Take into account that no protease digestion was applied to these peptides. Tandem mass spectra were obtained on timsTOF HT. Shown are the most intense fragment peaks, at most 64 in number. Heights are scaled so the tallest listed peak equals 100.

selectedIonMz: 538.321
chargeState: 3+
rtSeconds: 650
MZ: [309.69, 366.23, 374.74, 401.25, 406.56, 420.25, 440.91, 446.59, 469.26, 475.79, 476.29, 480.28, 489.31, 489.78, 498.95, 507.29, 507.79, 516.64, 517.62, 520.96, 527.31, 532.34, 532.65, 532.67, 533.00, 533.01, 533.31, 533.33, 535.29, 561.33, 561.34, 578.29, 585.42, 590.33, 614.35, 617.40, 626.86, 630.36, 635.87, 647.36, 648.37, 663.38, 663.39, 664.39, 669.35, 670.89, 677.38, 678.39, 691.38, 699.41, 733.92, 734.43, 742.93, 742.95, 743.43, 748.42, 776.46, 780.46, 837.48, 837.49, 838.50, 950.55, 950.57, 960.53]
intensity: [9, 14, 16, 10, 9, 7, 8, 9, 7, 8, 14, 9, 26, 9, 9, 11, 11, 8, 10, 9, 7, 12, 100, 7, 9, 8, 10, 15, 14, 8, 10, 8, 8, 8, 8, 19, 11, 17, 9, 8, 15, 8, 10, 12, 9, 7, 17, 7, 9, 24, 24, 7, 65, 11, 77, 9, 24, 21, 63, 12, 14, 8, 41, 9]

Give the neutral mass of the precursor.
1611.941 Da, where the mass equals 3 times (m/z − 1.00728).

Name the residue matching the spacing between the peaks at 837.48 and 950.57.
The gap equals 113.09 and corresponds to leucine or isoleucine (L/I), which has a residue mass of 113.08.

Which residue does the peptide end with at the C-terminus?
K, that is, lysine.

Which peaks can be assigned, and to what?
ion	m/z
y4	489.31
y5 +K	617.40
y6 +Y	780.46
y7 +G	837.48
y8 +L	950.57
y8++	475.79
y11++ +KYV	670.89
y12++ +G	699.41
y13++ +S	742.93
b4	401.25
b6 +YV	663.38
b7 +L	776.46
b11++	626.86
b12++ +T	677.38
b13++ +L	733.92
b9-H2O++	489.78
precursor-NH3+++	532.65
y13++ 13C	743.43

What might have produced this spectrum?
KSGKYVLGYKQTLK
Reliability: almost certain, 99%

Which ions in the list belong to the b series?
b4, b6, b7, b11, b12 and b13.

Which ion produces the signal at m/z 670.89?
That peak, m/z 670.89, is y11++: the last 11 residues (KYVLGYKQTLK), charge 2+.

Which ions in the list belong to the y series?
y4, y5, y6, y7, y8, y11, y12 and y13.